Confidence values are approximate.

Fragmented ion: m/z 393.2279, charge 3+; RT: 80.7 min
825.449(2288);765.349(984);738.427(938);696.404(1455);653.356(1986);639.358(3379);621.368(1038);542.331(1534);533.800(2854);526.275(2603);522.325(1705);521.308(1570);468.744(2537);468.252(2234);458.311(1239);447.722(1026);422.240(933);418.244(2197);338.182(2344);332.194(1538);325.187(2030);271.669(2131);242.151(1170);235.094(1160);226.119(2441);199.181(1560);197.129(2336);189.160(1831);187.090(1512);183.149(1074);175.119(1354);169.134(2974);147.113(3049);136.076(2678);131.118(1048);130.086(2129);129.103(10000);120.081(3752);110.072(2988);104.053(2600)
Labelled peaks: 147.113 -> y1 | 526.275 -> y6 | 639.358 -> y7 | 738.427 -> y8 | 418.244 -> y9²⁺ | 130.086 -> y1-NH3 | 226.119 -> b2-H2O | 325.187 -> b3-H2O | 422.240 -> b4-H2O | 521.308 -> b5-H2O | 129.103 -> a1 | 110.072 -> Imm-H
Candidate: (cam)-VSVPVIGGHAGK
Reliability: low, 40%
Other contenders: none close
Observed mass: 1176.662 Da

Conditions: Experimental condition: organism: Gallus gallus; fraction: high-pH fraction 7. Digestion protease: trypsin. Measured on Q Exactive (HCD).